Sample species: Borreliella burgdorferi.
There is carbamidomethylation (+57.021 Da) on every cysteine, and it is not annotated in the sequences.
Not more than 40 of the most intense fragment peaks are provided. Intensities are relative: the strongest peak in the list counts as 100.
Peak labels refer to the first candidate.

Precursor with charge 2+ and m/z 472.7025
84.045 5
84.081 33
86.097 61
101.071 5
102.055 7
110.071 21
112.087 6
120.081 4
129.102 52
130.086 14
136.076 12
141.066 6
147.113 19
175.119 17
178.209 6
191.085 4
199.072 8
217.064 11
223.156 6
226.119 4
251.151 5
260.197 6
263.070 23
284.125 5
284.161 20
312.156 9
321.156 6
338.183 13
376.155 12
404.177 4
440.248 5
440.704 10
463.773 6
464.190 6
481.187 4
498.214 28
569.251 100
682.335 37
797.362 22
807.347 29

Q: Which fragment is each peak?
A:
- 175.12: y_1
- 338.18: y_2
- 498.21: y_3
- 569.25: y_4
- 682.34: y_5
- 797.36: y_6
- 263.07: b_2
- 376.16: b_3
- 321.16: y_2-NH3
- 481.19: y_3-NH3
- 199.07: b_2-CH4SO
- 312.16: b_3-CH4SO
- 440.70: precursor-CH4SO++
- 464.19: precursor-NH3++
- 86.10: immonium L/I
- 112.09: immonium R-NH3
- 136.08: immonium Y

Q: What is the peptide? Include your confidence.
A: M[Oxidation]DIACYR [confident, 99%]

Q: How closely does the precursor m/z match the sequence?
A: Since the calculated m/z is 472.7019, the error works out to +1.3 ppm.